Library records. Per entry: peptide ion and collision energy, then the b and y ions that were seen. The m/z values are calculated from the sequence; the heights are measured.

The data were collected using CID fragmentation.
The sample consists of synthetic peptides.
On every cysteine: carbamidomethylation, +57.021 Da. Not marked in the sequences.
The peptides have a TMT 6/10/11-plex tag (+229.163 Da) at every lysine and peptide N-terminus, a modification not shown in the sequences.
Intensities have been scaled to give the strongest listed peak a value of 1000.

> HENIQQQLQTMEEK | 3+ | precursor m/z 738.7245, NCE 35
	305.661 / 12 b3^2+
	362.203 / 12 b4^2+
	367.229 / 25 b1
	376.276 / 387 y1
	383.204 / 25 y4^2+
	426.232 / 88 b5^2+
	433.728 / 38 y5^2+
	490.262 / 162 b6^2+
	496.272 / 38 b2
	497.757 / 25 y6^2+
	505.318 / 363 y2
	554.291 / 750 b7^2+
	610.833 / 725 b8^2+
	618.329 / 50 y8^2+
	634.361 / 612 y3
	674.862 / 1000 b9^2+
	682.358 / 75 y9^2+
	723.399 / 300 b4
	725.386 / 425 b10^2+
	746.387 / 25 y10^2+
	765.401 / 425 y4
	790.906 / 162 b11^2+
	802.929 / 25 y11^2+
	851.457 / 150 b5
	855.428 / 625 b12^2+
	859.951 / 25 y12^2+
	866.449 / 525 y5
	919.949 / 550 b13^2+
	924.472 / 12 y13^2+
	979.516 / 125 b6
	994.508 / 262 y6
	1107.592 / 150 y7
	1220.658 / 75 b8
	1235.650 / 25 y8
	1348.717 / 12 b9

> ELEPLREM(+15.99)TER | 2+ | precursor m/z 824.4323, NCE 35
	359.213 / 364 b1
	472.297 / 182 b2
	524.266 / 182 y8^2+
	552.245 / 182 y4
	601.339 / 1000 b3
	645.330 / 909 y10^2+
	681.287 / 91 y5
	737.376 / 182 b10^2+
	967.577 / 91 b6
	1047.525 / 455 y8
	1096.620 / 364 b7
	1289.652 / 182 y10
	1473.746 / 364 b10

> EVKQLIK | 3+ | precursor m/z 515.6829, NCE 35
	245.184 / 93 y2^2+
	301.726 / 56 y3^2+
	359.213 / 37 b1
	376.276 / 648 y1
	458.281 / 241 b2
	472.302 / 667 b4^2+
	489.360 / 1000 y2
	528.845 / 407 b5^2+
	544.384 / 19 y5^2+
	585.387 / 296 b6^2+
	593.918 / 93 y6^2+
	602.444 / 352 y3
	943.598 / 148 b4
	1056.682 / 74 b5
	1169.766 / 19 b6

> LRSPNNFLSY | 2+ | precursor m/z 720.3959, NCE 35
	269.113 / 60 y2
	343.254 / 30 b1
	382.197 / 10 y3
	399.245 / 40 b5^2+
	456.267 / 340 b6^2+
	499.355 / 80 b2
	529.801 / 950 b7^2+
	586.387 / 1000 b3
	629.859 / 850 b9^2+
	643.309 / 40 y5
	683.440 / 20 b4
	797.483 / 40 b5
	854.404 / 40 y7
	911.526 / 90 b6
	941.436 / 20 y8
	1058.594 / 150 b7
	1097.537 / 70 y9
	1171.678 / 130 b8
	1258.711 / 10 b9

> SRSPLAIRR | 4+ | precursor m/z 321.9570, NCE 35
	175.119 / 481 y1
	222.656 / 38 y3^2+
	237.155 / 443 b2^2+
	242.498 / 165 y6^3+
	258.174 / 127 y4^2+
	271.508 / 51 y7^3+
	280.671 / 279 b3^2+
	314.716 / 1000 y5^2+
	317.202 / 51 b1
	329.198 / 38 b4^2+
	331.220 / 38 y2
	363.243 / 595 y6^2+
	370.903 / 912 b8^3+
	385.740 / 342 b5^2+
	406.759 / 240 y7^2+
	421.258 / 405 b6^2+
	444.304 / 38 y3
	473.303 / 13 b2
	477.800 / 114 b7^2+
	515.341 / 38 y4